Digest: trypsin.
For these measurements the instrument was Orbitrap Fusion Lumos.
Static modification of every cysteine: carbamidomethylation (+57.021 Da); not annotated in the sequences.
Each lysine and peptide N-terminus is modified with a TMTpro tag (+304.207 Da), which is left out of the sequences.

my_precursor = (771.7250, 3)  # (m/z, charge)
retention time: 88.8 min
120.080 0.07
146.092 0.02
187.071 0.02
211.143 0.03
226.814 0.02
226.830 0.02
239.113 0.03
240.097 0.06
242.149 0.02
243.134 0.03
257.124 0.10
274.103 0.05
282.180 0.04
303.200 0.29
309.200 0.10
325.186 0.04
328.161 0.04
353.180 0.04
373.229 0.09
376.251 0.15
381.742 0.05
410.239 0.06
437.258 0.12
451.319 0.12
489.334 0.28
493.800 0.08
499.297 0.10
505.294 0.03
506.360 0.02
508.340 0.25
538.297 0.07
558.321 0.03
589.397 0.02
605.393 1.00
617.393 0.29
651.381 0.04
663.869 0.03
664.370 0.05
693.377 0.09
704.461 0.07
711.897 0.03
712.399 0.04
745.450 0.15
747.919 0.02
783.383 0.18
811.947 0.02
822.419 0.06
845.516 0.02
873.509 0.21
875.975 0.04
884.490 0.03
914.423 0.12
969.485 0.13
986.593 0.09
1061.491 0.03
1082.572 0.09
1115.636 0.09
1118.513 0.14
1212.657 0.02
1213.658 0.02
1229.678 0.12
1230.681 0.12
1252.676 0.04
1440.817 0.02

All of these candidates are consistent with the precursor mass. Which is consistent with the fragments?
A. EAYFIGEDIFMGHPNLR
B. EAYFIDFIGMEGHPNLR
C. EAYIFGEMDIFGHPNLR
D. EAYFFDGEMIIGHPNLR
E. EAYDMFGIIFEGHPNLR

EAYDMFGIIFEGHPNLR, candidate E. Totals of matched b and y ions: 3 for A, 4 for B, 3 for C, 3 for D and 11 for E.

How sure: 98%
Peaks accounted for: 499.297 y4; 693.377 y6; 822.419 y7; 969.485 y8; 1082.572 y9; 1252.676 y11; 505.294 b2; 783.383 b4; 914.423 b5; 1061.491 b6; 1118.513 b7; 120.080 imm. F